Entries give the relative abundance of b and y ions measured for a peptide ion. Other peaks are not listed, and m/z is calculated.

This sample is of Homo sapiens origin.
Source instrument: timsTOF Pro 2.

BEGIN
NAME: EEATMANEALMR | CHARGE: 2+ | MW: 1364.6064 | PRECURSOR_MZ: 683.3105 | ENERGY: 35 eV
|| m/z || Relative intensity [%] || label ||
|| 419.24 || 60 || y_3 ||
|| 490.28 || 72 || y_4 ||
|| 619.32 || 92 || y_5 ||
|| 733.37 || 95 || y_6 ||
|| 804.40 || 100 || y_7 ||
|| 876.34 || 68 || b_8 ||
|| 935.44 || 59 || y_8 ||
|| 1036.49 || 95 || y_9 ||
|| 1107.53 || 47 || y_10 ||
END

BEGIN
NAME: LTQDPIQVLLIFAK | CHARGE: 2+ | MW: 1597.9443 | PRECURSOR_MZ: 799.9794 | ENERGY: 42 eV
|| m/z || Relative intensity [%] || label ||
|| 343.20 || 81 || b_3 ||
|| 365.22 || 100 || y_3 ||
|| 458.22 || 31 || b_4 ||
|| 478.30 || 54 || y_4 ||
|| 555.28 || 86 || b_5 ||
|| 591.39 || 70 || y_5 ||
|| 704.47 || 16 || y_6 ||
|| 796.42 || 34 || b_7 ||
|| 803.54 || 45 || y_7 ||
|| 931.60 || 67 || y_8 ||
|| 1008.57 || 19 || b_9 ||
|| 1044.68 || 31 || y_9 ||
|| 1121.66 || 35 || b_10 ||
|| 1141.73 || 80 || y_10 ||
|| 1256.76 || 12 || y_11 ||
END

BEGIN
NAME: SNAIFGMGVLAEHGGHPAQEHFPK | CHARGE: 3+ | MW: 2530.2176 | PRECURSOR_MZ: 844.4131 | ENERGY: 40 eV
|| m/z || Relative intensity [%] || label ||
|| 273.12 || 28 || b_3 ||
|| 386.20 || 29 || b_4 ||
|| 391.23 || 31 || y_3 ||
|| 393.20 || 17 || y_6^2 ||
|| 528.29 || 9 || y_4 ||
|| 533.27 || 22 || b_5 ||
|| 590.29 || 16 || b_6 ||
|| 657.34 || 41 || y_5 ||
|| 671.33 || 35 || y_12^2 ||
|| 735.85 || 47 || y_13^2 ||
|| 778.36 || 15 || b_8 ||
|| 785.39 || 21 || y_6 ||
|| 827.91 || 32 || y_15^2 ||
|| 877.42 || 20 || b_9 ||
|| 877.44 || 21 || y_16^2 ||
|| 905.95 || 24 || y_17^2 ||
|| 937.95 || 26 || b_19^2 ||
|| 953.48 || 30 || y_8 ||
|| 971.47 || 38 || y_18^2 ||
|| 990.51 || 20 || b_10 ||
|| 999.98 || 39 || y_19^2 ||
|| 1002.47 || 35 || b_20^2 ||
|| 1071.00 || 25 || b_21^2 ||
|| 1073.52 || 100 || y_20^2 ||
|| 1130.06 || 48 || y_21^2 ||
|| 1144.54 || 15 || b_22^2 ||
|| 1165.58 || 32 || y_22^2 ||
|| 1204.59 || 18 || y_11 ||
|| 1341.64 || 30 || y_12 ||
END

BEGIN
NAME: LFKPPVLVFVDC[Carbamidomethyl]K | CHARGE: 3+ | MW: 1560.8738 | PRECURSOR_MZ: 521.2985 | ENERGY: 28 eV
|| m/z || Relative intensity [%] || label ||
|| 307.14 || 77 || y_2 ||
|| 422.17 || 100 || y_3 ||
|| 521.24 || 85 || y_4 ||
|| 587.32 || 52 || y_10^2 ||
|| 668.31 || 87 || y_5 ||
|| 682.43 || 59 || b_6 ||
|| 767.38 || 33 || y_6 ||
|| 795.51 || 59 || b_7 ||
|| 880.46 || 34 || y_7 ||
|| 894.58 || 55 || b_8 ||
|| 979.53 || 91 || y_8 ||
|| 1076.58 || 66 || y_9 ||
END

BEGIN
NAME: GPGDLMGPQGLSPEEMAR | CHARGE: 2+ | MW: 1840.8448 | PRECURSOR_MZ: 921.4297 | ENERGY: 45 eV
|| m/z || Relative intensity [%] || label ||
|| 327.13 || 98 || b_4 ||
|| 506.24 || 70 || y_4 ||
|| 571.25 || 100 || b_6 ||
|| 628.28 || 47 || b_7 ||
|| 635.28 || 66 || y_5 ||
|| 732.33 || 61 || y_6 ||
|| 819.37 || 98 || y_7 ||
|| 932.45 || 35 || y_8 ||
|| 989.47 || 93 || y_9 ||
|| 1023.49 || 58 || b_11 ||
|| 1214.58 || 53 || y_11 ||
|| 1271.60 || 61 || y_12 ||
|| 1402.65 || 53 || y_13 ||
|| 1515.73 || 43 || y_14 ||
END

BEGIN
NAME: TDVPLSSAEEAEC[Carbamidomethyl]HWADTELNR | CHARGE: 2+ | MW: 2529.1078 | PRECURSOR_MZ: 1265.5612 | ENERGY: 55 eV
|| m/z || Relative intensity [%] || label ||
|| 632.34 || 38 || y_5 ||
|| 700.35 || 82 || b_7 ||
|| 747.36 || 80 || y_6 ||
|| 818.40 || 100 || y_7 ||
|| 1004.48 || 93 || y_8 ||
|| 1301.57 || 82 || y_10 ||
END

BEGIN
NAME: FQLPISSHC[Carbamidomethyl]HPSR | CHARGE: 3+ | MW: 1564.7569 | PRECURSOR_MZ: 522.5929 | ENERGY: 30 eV
|| m/z || Relative intensity [%] || label ||
|| 276.13 || 52 || b_2 ||
|| 359.20 || 34 || y_3 ||
|| 397.18 || 51 || y_6^2 ||
|| 455.74 || 22 || b_8^2 ||
|| 496.26 || 40 || y_4 ||
|| 540.75 || 50 || y_9^2 ||
|| 589.28 || 100 || y_10^2 ||
|| 656.29 || 48 || y_5 ||
|| 793.35 || 19 || y_6 ||
|| 880.38 || 18 || y_7 ||
|| 967.42 || 64 || y_8 ||
|| 1080.50 || 6 || y_9 ||
END

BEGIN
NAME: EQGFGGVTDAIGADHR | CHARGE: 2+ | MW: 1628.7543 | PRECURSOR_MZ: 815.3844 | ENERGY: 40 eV
|| m/z || Relative intensity [%] || label ||
|| 258.11 || 38 || b_2 ||
|| 312.18 || 95 || y_2 ||
|| 315.13 || 100 || b_3 ||
|| 427.20 || 54 || y_3 ||
|| 462.20 || 72 || b_4 ||
|| 498.24 || 83 || y_4 ||
|| 555.26 || 89 || y_5 ||
|| 668.35 || 45 || y_6 ||
|| 675.31 || 35 || b_7 ||
|| 739.38 || 83 || y_7 ||
|| 776.36 || 64 || b_8 ||
|| 854.41 || 64 || y_8 ||
|| 891.38 || 35 || b_9 ||
|| 955.46 || 68 || y_9 ||
|| 1054.53 || 26 || y_10 ||
|| 1075.51 || 32 || b_11 ||
|| 1111.55 || 49 || y_11 ||
|| 1168.57 || 64 || y_12 ||
|| 1318.59 || 40 || b_14 ||
|| 1372.66 || 22 || y_14 ||
END

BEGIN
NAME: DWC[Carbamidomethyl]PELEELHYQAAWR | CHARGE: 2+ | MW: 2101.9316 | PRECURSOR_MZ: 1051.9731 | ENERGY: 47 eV
|| m/z || Relative intensity [%] || label ||
|| 302.11 || 81 || b_2 ||
|| 432.24 || 100 || y_3 ||
|| 462.14 || 79 || b_3 ||
|| 503.27 || 62 || y_4 ||
|| 631.33 || 56 || y_5 ||
|| 688.24 || 38 || b_5 ||
|| 794.39 || 87 || y_6 ||
|| 801.32 || 56 || b_6 ||
|| 930.37 || 44 || b_7 ||
|| 931.45 || 53 || y_7 ||
|| 1059.41 || 54 || b_8 ||
|| 1302.62 || 52 || y_10 ||
END

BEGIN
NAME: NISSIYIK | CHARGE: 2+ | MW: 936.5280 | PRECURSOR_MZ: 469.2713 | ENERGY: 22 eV
|| m/z || Relative intensity [%] || label ||
|| 315.17 || 24 || b_3 ||
|| 423.26 || 45 || y_3 ||
|| 536.34 || 32 || y_4 ||
|| 623.38 || 100 || y_5 ||
|| 791.43 || 25 || b_7 ||
END